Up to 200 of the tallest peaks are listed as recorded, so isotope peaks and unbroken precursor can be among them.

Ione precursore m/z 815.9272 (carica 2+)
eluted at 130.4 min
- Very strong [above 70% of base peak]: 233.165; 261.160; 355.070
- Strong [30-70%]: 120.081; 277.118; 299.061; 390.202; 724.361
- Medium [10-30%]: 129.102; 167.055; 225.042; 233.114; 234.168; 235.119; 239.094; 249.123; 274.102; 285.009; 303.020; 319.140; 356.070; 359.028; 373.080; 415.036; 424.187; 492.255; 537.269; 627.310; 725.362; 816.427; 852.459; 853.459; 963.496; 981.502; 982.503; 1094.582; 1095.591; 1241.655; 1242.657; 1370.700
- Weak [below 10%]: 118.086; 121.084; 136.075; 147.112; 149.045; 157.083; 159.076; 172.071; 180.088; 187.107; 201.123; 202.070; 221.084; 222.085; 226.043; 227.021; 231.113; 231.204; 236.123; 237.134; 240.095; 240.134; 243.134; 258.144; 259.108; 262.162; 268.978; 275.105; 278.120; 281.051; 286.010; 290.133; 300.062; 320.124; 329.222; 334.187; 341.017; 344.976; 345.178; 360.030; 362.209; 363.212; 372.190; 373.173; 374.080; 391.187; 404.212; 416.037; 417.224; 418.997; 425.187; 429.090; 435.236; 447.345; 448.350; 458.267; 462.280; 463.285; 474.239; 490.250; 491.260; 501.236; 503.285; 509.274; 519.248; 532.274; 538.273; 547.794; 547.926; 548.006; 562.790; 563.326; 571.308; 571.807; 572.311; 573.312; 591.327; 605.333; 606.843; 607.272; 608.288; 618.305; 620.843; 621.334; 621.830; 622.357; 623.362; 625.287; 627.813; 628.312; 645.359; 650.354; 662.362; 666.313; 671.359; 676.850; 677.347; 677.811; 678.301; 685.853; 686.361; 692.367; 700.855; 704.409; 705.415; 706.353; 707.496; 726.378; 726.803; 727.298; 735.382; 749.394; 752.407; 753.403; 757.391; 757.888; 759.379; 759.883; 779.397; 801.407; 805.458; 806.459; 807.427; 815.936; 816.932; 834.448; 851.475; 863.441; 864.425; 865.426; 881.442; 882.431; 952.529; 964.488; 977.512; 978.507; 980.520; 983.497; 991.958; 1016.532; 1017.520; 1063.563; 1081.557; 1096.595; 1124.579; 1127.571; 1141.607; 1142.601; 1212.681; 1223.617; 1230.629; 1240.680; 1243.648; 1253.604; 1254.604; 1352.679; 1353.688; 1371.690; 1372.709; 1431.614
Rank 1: LFEFLEKPHVTGDV (confident)
Backbone bonds with an ion: 13 of 13
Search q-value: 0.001
Specificity: one end was not made by the enzyme
Annotation:
mz,ion
118.086,y1
120.081,imm F
121.084,imm F isotope
159.076,internal-TG
201.123,internal-VT
233.114,y2
233.165,a2
234.168,a2 isotope
235.119,internal-PH
236.123,internal-PH isotope
237.134,internal-HV
240.134,internal-EK-H2O
243.134,internal-LE
249.123,internal-FE-CO
258.144,internal-EK
259.108,internal-FE-H2O
261.160,b2
262.162,b2 isotope
274.102,internal-TGD
275.105,internal-TGD isotope
277.118,internal-FE
278.120,internal-FE isotope
290.133,y3
334.187,internal-PHV
362.209,a3
363.212,internal-KPH
372.190,b3-H2O
373.173,y4-H2O
390.202,b3
391.187,y4
424.187,internal-FEF
425.187,internal-FEF isotope
435.236,internal-PHVT
462.280,internal-KPHV
463.285,internal-KPHV isotope
490.250,y5
491.260,y9^2+
492.255,internal-EKPH
509.274,a4
519.248,internal-EFLE
537.269,b4
538.273,b4 isotope
547.794,y10^2+
562.790,b9-NH3^2+
571.308,b9^2+
571.807,b9^2+ isotope
572.311,b9^2+ 2nd isotope
620.843,b10^2+
621.334,y11^2+
621.830,y11^2+ isotope
622.357,a5
623.362,a5 isotope
627.310,y6
628.312,y6 isotope
650.354,b5
662.362,b11-H2O^2+
671.359,b11^2+
676.850,y12-H2O^2+
677.347,y12-H2O^2+ isotope
685.853,y12^2+
686.361,y12^2+ isotope
706.353,y7-H2O
724.361,y7
725.362,y7 isotope
757.391,b13^2+
757.888,b13^2+ isotope
759.379,y13^2+
759.883,y13^2+ isotope
779.397,b6
807.427,prec-NH3^2+
834.448,y8-H2O
852.459,y8
853.459,y8 isotope
963.496,y9-H2O
981.502,y9
982.503,y9 isotope
1094.582,y10
1095.591,y10 isotope
1096.595,y10 2nd isotope
1124.579,b9-NH3
1141.607,b9
1142.601,b9 isotope
1212.681,a10
1240.680,b10
1241.655,y11
1242.657,y11 isotope
1352.679,y12-H2O
1353.688,y12-H2O isotope
1370.700,y12

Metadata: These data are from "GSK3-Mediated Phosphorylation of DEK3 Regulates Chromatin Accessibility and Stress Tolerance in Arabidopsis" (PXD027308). organism=Arabidopsis thaliana. Proteolysis: trypsin. Fragmentation by HCD; spectra measured on Q Exactive.